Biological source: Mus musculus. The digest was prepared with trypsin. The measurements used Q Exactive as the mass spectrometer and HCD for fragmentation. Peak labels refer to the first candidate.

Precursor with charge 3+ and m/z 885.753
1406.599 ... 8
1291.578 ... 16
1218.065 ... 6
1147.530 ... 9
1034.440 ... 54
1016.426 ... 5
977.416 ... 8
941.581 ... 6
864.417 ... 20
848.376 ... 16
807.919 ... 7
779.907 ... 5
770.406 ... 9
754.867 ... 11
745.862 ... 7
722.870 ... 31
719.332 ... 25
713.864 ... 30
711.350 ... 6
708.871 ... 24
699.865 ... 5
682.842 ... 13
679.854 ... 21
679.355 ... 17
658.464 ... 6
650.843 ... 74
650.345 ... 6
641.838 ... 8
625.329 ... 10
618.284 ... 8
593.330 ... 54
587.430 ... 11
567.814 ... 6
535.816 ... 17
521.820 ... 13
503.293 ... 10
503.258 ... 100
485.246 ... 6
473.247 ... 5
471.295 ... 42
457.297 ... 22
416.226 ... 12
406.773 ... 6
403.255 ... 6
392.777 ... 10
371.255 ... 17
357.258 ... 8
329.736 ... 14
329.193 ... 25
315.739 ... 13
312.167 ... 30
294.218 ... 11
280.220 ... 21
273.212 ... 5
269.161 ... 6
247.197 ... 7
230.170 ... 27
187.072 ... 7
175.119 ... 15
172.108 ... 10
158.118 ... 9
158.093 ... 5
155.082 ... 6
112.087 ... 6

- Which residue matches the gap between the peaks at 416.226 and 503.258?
  The interval measures 87.032 and matches serine (S), residue mass 87.032.

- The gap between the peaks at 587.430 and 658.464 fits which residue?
  Observed difference: 71.034. Matching residue: alanine (A). Residue mass: 71.037.

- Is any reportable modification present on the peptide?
  Yes (a TMT 6/10/11-plex tag on the N-terminus, a TMT 6/10/11-plex tag on K1, oxidation on M3 and deamidation on N8).

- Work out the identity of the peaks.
  175.119 is y1 +R, 329.193 is y3 +PG, 416.226 is y4 +S, 503.258 is y5 +S, 618.284 is y6 +D, 719.332 is y7 +T, 848.376 is y8 +E, 977.416 is y9 +E, 1034.440 is y10 +G, 1147.530 is y11 +I, 1291.578 is y13 +GS, 1406.599 is y14 +N[Deamidated], 587.430 is b1 +[TMT6plex]-K[TMT6plex], 294.218 is b1^2, 658.464 is b2 +A, 329.736 is b2^2, 403.255 is b3^2 +M[Oxidation], 503.293 is b5^2 +AE, 567.814 is b6^2 +E, 625.329 is b7^2 +D, 682.842 is b8^2 +N[Deamidated], 711.350 is b9^2 +G, 754.867 is b10^2 +S, 158.093 is y1-NH3, 312.167 is y3-NH3, 485.246 is y5-H2O, 1016.426 is y10-H2O, 941.581 is b5-CH4SO, 745.862 is b10-H2O^2, 864.417 is precursor-CH4SO^3, 155.082 is int PG, 187.072 is int GE, 112.087 is R-NH3 immonium, 230.170 is cleaved tag

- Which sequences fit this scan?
  [TMT6plex]-K[TMT6plex]AM[Oxidation]AEEDN[Deamidated]GSIGEETDSSPGR
Probability: 99%

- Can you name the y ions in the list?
  y1, y3, y4, y5, y6, y7, y8, y9, y10, y11, y13 and y14.

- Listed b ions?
  b1, b2, b3, b5, b6, b7, b8, b9 and b10.

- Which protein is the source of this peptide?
  Stromal interaction molecule 1 (Stim1, P70302), residues 651 to 671.

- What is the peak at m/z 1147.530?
  That's y11 at m/z 1147.530, in other words the last 11 residues (IGEETDSSPGR), charge 1+.